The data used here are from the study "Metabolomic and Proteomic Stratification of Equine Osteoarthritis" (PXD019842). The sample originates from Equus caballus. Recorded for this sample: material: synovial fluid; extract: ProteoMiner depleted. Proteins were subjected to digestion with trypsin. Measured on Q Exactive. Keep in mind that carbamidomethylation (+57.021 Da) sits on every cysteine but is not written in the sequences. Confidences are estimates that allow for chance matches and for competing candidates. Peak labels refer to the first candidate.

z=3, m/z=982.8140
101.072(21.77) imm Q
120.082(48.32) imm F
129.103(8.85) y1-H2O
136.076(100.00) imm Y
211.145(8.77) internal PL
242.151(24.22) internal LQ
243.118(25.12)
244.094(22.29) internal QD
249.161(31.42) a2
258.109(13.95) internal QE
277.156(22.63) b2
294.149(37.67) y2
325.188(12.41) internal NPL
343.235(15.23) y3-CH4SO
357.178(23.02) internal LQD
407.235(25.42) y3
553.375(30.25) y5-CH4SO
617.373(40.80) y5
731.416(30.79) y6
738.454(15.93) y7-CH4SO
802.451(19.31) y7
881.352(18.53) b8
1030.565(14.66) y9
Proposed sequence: IYEDSDSALQLQDFYQEVANPLLM(ox)K (highly likely, 90%)
Calculated mass: 2945.4005 Da
Error: +6.7 ppm
Order taken from the database: I1-Y2, E3-A8, L9-Q16, E17-V18, P21-L22, M24-K25